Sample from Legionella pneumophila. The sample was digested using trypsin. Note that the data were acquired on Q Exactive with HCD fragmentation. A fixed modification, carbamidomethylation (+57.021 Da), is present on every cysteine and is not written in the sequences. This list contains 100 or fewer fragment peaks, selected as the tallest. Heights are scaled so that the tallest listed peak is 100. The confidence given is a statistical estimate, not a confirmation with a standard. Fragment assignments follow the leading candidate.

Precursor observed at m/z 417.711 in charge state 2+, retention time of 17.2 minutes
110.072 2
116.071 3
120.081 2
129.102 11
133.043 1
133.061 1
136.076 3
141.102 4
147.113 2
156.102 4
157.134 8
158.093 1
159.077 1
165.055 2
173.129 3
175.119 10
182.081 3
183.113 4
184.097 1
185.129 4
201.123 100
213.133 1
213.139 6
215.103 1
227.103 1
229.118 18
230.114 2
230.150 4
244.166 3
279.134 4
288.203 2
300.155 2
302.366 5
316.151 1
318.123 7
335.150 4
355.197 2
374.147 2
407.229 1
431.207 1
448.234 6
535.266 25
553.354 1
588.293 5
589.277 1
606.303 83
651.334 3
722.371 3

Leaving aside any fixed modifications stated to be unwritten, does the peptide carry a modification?
No, nothing to report.

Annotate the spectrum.
a2+ (201.123), y5+ (606.303), y4+ (535.266), b2+ (229.118), y1+ (175.119), int. IA-CO (157.134), y2-NH3+ (318.123), y3+ (448.234), y5-H2O+ (588.293), y2+ (335.150), int. IA (185.129), b3+ (300.155), y5-NH3+ (589.277), y3-NH3+ (431.207), y1-NH3+ (158.093), int. AS (159.077), immonium C(cam) (133.043)

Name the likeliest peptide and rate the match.
DIASICR, confident